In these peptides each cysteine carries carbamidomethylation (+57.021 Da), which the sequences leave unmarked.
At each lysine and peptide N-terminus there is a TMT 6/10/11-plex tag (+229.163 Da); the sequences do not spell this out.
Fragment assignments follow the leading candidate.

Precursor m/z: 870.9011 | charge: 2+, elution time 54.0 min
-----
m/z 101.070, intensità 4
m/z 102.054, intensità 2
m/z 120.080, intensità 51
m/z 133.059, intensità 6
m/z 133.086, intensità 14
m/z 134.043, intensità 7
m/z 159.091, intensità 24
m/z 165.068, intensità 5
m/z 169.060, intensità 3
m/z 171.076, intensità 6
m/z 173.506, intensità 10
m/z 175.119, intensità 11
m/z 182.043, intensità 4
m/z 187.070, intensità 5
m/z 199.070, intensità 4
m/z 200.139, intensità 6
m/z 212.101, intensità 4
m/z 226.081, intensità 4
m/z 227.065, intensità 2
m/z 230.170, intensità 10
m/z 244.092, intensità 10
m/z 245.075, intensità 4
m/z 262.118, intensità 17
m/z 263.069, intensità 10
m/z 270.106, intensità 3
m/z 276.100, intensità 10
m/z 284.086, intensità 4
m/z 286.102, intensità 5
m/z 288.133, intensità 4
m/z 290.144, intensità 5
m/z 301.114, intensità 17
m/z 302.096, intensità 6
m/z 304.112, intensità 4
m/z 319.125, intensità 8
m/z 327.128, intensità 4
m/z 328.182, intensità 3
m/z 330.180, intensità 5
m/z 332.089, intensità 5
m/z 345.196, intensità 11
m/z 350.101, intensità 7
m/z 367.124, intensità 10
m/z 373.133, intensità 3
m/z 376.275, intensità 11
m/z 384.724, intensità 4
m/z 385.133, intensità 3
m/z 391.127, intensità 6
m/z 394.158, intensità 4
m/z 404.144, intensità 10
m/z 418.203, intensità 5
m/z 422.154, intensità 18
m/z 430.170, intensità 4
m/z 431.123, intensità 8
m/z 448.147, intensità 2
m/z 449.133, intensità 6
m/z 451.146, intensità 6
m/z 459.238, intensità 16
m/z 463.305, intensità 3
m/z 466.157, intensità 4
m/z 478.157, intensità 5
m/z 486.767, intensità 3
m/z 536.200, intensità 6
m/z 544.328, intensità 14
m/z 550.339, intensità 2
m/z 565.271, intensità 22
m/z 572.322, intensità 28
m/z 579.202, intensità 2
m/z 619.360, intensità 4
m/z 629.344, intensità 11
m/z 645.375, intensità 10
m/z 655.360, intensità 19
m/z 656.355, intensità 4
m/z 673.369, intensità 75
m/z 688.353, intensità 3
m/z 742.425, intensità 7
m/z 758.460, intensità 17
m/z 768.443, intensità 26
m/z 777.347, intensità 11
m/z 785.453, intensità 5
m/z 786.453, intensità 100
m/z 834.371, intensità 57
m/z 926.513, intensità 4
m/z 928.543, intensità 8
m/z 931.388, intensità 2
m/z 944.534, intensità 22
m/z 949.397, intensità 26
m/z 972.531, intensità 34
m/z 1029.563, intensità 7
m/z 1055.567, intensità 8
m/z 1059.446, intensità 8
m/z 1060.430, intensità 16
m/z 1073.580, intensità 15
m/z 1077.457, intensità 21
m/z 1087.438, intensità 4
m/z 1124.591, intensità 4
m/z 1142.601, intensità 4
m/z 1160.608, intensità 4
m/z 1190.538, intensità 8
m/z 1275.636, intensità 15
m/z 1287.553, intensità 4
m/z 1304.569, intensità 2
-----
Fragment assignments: 786.453 (b5); 673.369 (b4); 972.531 (b6); 572.322 (b3); 768.443 (b5-H2O); 159.091 (immonium W); 944.534 (a6); 655.360 (b4-H2O); 301.114 (y3-H2O); 758.460 (a5); 459.238 (b2); 1073.580 (b7); 1275.636 (b9); 544.328 (a3); 345.196 (b1); 276.100 (internal M[Oxidation]Q); 263.069 (internal DM[Oxidation]); 645.375 (a4); 230.170 (cleaved tag); 1055.567 (b7-H2O); 319.125 (y3); 350.101 (internal SDM[Oxidation]); 134.043 (y1); 391.127 (internal DM[Oxidation]Q); 449.133 (y4-NH3); 451.146 (internal TSDM[Oxidation]); 302.096 (y3-NH3); 286.102 (internal TSD-H2O); 478.157 (internal SDM[Oxidation]Q); 332.089 (internal SDM[Oxidation]-H2O); 304.112 (internal TSD); 466.157 (y4); 101.070 (immonium Q); 1160.608 (b8); 1142.601 (b8-H2O); 288.133 (internal WT); 448.147 (y4-H2O)
Potential peptides:
- DNLTLWTSDM[Oxidation]QGD (prob. 99%)
Molecular formula: C70[13C]4H114N17[15N]O28S; Mass error: +0.1 ppm; Matched intensity: 52%; Cleavages seen: 11 of 12; Order taken from the database: Q11-G12

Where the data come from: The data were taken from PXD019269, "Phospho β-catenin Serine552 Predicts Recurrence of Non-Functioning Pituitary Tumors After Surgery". Organism(s): Homo sapiens. Conditions of this sample: material: pituitary tumour tissue; clinical group: non-functioning pituitary tumour; extract: TiO2 phosphopeptide enrichment; tmt channels: non-invasive/non-recurrent (126), invasive (127, 129), recurrent (130); fraction: bRPLC fraction 12. Peptides were generated by digestion with trypsin. The peptide ions were fragmented by HCD; the mass spectrometer was LTQ Orbitrap.